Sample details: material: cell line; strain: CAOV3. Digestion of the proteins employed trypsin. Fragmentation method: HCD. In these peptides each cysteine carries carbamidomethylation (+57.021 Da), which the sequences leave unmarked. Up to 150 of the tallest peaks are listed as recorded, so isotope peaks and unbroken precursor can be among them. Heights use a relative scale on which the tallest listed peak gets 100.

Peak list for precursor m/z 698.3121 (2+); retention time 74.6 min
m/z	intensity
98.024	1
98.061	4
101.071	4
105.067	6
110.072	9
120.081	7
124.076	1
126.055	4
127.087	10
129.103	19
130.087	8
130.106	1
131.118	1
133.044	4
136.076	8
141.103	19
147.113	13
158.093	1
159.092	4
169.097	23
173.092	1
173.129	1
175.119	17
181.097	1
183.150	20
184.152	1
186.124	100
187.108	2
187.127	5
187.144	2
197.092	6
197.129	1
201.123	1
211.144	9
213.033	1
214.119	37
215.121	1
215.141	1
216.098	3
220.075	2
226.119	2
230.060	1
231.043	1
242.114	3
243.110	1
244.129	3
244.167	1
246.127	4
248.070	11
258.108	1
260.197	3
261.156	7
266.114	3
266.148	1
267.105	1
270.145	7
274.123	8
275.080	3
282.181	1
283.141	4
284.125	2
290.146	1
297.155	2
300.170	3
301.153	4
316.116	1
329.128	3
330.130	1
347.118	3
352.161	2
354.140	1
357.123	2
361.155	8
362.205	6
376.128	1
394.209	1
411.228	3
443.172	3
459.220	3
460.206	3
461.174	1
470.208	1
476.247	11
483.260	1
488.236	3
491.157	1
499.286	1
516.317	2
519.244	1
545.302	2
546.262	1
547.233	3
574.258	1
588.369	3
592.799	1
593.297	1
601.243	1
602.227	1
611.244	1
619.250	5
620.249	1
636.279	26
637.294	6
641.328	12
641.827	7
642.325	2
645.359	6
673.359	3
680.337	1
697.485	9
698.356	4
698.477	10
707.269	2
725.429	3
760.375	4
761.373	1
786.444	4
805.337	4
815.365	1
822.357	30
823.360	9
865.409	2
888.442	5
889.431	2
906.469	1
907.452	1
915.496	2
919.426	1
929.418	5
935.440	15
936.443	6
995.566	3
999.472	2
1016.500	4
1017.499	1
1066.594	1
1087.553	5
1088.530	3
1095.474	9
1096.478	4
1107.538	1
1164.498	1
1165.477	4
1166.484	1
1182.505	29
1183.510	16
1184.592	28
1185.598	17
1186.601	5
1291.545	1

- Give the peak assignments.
  * 147.113 = y1 +K
* 261.156 = y2 +N
* 362.205 = y3 +T
* 476.247 = y4 +N
* 636.279 = y5 +C
* 822.357 = y6 +W
* 935.440 = y7 +L
* 1095.474 = y8 +C
* 1182.505 = y9 +S
* 214.119 = b2 +NV
* 301.153 = b3 +S
* 129.103 = y1-18
* 130.087 = y1-17
* 244.129 = y2-17
* 459.220 = y4-17
* 619.250 = y5-17
* 805.337 = y6-17
* 1164.498 = y9-18
* 1165.477 = y9-17
* 197.092 = b2-17
* 283.141 = b3-18
* 284.125 = b3-17
* 443.172 = b4-18
* 186.124 = a2
* 169.097 = internal-VS-18
* 187.108 = internal-VS
* 216.098 = internal-NT
* 220.075 = internal-SC-28
* 230.060 = internal-SC-18
* 246.127 = internal-CL-28
* 248.070 = internal-SC
* 274.123 = internal-CL
* 275.080 = internal-CN
* 300.170 = internal-LW
* 347.118 = internal-WC
* 361.155 = internal-SCL
* 376.128 = internal-CNT
* 460.206 = internal-CLW
* 547.233 = internal-SCLW
* 133.044 = immonium C(cam)
* 159.092 = immonium W
* 130.106 = y1-18 isotope
* 187.127 = a2 isotope
* 215.121 = b2 isotope
* 620.249 = y5-17 isotope
* 823.360 = y6 isotope
* 936.443 = y7 isotope
* 1096.478 = y8 isotope
* 1166.484 = y9-17 isotope
* 1183.510 = y9 isotope

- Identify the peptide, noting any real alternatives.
  * NVSCLWCNTNK	99%
Likely interfering peptide: IM[Oxidation]RPDDANVAGNVHGGTILK [z=3] - y2 260.197, y6 588.369, y7 725.429, b8 929.418, y10 995.566